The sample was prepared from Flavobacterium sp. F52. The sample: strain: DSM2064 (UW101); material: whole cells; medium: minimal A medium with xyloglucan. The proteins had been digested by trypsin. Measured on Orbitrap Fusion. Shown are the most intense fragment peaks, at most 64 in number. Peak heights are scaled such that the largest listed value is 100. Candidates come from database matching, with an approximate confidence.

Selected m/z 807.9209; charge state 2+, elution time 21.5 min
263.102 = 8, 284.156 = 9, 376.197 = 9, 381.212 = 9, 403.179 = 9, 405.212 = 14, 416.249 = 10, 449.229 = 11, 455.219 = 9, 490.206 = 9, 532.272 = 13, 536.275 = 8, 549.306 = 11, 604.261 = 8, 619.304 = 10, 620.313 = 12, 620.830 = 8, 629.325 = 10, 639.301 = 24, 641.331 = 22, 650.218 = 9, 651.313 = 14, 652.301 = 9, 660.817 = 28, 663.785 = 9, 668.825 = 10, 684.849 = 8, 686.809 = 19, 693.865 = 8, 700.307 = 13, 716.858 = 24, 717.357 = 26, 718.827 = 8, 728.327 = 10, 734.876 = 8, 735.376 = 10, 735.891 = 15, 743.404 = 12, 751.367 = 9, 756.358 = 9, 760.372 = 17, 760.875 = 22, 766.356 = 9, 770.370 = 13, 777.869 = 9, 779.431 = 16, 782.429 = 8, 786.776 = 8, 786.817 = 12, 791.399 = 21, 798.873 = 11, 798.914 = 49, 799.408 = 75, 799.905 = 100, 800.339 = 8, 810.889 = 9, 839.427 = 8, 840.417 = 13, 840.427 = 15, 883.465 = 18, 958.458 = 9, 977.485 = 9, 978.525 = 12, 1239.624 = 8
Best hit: ENQRIELLNEQTK (confident, 99%)
Modified residues: none
Calculated monoisotopic mass: 1613.8373 Da
Precursor error: -6.2 ppm
Backbone bonds with an ion: 7 of 12
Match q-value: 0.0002
From protein: Phosphomethylpyrimidine synthase (thiC, A0AAC9CY83)
Residues whose order the peaks leave open: N2-I5, N9-E10, Q11-T12
Ion assignments:
| m/z | ion |
|---|---|
| 619.304 | y5 |
| 620.313 | b10^2 |
| 641.331 | b5 |
| 734.876 | b12^2 |
| 735.376 | b12^2 isotope |
| 743.404 | y12^2 |
| 770.370 | b6 |
| 798.914 | precursor-H2O^2 |
| 799.408 | precursor-NH3^2 |
| 799.905 | precursor-NH3^2 isotope |
| 883.465 | b7 |
| 978.525 | b8-H2O |
| 1239.624 | b10 |